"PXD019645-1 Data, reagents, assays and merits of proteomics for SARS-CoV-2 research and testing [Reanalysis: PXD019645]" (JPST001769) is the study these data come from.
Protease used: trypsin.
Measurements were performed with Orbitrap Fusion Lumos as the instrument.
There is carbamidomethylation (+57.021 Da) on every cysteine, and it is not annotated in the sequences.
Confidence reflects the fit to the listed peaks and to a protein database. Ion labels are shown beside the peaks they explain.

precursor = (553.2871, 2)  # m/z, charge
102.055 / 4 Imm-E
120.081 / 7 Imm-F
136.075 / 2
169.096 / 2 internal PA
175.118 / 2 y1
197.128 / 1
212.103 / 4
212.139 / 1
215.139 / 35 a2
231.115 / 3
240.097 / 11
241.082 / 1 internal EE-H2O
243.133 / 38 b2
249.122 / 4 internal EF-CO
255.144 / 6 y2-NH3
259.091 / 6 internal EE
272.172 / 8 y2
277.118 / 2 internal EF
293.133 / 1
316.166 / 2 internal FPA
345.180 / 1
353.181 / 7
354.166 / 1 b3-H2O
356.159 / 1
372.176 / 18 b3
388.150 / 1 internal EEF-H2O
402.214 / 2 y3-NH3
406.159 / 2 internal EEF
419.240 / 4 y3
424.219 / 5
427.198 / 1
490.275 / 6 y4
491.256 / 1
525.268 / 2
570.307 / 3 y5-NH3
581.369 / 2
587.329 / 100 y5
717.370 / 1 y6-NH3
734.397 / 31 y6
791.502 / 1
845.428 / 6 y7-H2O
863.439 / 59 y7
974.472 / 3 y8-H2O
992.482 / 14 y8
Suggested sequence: LEEFPAFPR - 99%
Modified residues: none
Chemical formula: C53H76N12O14
Theoretical neutral mass: 1104.5604 Da
Share of listed intensity explained: 89%
Bonds covered: 8 of 8
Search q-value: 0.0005